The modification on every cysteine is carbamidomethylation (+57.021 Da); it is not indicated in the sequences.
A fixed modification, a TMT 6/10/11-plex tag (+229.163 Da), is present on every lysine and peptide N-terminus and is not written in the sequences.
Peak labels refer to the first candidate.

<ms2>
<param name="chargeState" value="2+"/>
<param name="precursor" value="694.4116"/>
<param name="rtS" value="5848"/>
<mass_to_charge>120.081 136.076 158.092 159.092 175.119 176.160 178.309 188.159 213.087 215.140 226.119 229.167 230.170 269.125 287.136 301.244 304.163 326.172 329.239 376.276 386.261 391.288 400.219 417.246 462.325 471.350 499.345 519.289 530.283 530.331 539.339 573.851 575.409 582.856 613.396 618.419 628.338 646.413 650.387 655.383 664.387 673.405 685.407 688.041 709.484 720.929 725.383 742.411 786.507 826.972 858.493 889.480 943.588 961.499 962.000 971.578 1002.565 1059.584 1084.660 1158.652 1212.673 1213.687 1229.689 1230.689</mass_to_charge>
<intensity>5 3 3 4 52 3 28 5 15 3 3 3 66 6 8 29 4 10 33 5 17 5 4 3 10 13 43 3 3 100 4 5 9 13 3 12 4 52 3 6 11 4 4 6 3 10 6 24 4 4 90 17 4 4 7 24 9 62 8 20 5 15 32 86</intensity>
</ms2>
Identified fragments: 120.081 -> immonium F | 158.092 -> y1-NH3 | 175.119 -> y1 | 213.087 -> internal-PD | 230.170 -> whole tag | 287.136 -> y2-NH3 | 301.244 -> a1 | 304.163 -> y2 | 326.172 -> internal-PDL | 329.239 -> b1 | 386.261 -> b2 | 400.219 -> y3-NH3 | 417.246 -> y3 | 471.350 -> a3 | 499.345 -> b3 | 530.331 -> y4 | 618.419 -> a4 | 646.413 -> b4 | 685.407 -> p-H2O²⁺ | 725.383 -> y6-NH3 | 742.411 -> y6 | 858.493 -> b6 | 889.480 -> y7 | 943.588 -> a7 | 971.578 -> b7 | 1002.565 -> y8 | 1059.584 -> y9 | 1084.660 -> b8
Proposed peptide: VGLFPDLLER
Assignment confidence: 99%
Also possible: none close
Intensity explained: 68%
Cleavages seen: 8 of 9
Observed mass: 1386.809 Da
Order not shown by the fragments: P5-D6

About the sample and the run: The sample comes from Arabidopsis thaliana. Recorded for this sample: strain: Col-4; material: seedlings; genotype: wild type; medium: half-strength Murashige and Skoog, 1% sucrose, agar; fraction: 5. Cleavage enzyme: trypsin. Data were collected with HCD fragmentation on Orbitrap Fusion Lumos.